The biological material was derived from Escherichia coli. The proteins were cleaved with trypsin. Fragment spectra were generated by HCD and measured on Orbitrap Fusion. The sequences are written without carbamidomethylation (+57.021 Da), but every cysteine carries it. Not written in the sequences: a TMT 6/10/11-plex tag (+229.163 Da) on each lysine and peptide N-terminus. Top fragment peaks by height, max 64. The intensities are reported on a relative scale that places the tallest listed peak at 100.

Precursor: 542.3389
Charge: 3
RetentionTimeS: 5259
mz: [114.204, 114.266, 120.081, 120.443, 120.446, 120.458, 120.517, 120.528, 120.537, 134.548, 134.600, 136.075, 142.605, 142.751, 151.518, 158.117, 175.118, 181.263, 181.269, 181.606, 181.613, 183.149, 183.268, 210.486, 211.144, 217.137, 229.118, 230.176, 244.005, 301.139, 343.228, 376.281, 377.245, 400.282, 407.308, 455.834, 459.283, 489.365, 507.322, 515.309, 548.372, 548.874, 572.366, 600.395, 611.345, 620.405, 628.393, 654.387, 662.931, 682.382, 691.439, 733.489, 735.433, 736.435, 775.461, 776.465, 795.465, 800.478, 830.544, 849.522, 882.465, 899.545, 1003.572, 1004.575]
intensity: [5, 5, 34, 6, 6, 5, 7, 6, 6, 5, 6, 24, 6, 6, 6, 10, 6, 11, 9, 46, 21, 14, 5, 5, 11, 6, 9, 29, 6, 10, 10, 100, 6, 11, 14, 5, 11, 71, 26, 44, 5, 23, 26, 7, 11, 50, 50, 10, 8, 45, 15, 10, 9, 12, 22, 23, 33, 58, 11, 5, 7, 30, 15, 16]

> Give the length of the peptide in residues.
Number of residues: 10.

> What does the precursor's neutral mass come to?
Taking the proton mass 1.00728 off the m/z and then multiplying by 3 gives 1623.995 Da.

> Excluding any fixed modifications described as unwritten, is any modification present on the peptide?
The answer is no.

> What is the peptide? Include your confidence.
1. FFSALPLMLK (high, 99%)

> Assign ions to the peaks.
120.081 [immonium F], 376.281 [y1], 377.245 [b1], 489.365 [y2], 611.345 [b3], 620.405 [y3], 654.387 [a4], 682.382 [b4], 733.489 [y4], 795.465 [b5], 830.544 [y5]